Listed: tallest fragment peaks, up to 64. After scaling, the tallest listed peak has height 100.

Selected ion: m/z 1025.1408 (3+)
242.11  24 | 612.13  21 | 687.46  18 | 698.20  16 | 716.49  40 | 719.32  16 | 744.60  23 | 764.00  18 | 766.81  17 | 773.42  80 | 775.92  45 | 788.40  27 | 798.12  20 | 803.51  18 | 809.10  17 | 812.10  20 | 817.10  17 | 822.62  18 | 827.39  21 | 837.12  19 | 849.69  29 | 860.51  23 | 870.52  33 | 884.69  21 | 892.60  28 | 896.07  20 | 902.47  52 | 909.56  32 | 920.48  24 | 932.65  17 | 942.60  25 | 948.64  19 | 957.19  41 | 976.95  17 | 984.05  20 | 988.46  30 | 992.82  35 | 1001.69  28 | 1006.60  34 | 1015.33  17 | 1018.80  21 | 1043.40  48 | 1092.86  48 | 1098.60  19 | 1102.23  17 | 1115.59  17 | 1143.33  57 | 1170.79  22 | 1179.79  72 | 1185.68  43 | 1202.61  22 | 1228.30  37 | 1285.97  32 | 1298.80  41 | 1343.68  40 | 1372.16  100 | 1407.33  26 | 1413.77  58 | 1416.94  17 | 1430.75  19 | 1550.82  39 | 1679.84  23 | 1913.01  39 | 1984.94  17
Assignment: not identified

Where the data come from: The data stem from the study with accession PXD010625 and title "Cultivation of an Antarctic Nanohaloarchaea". The sample: run type: fraction series; organism: Candidatus Nanohaloarchaeum antarcticus with Halorubrum lacusprofundi (enrichment co-culture); material: cells (whole cell protein extract); extract: SDS-PAGE gel slice, in-gel trypsin digest; fraction: gel slice 175-315 kDa. Peptides were generated by digestion with trypsin. The instrument was Orbitrap Fusion Lumos. Fragments were measured at unit resolution, so match them within 0.5 m/z.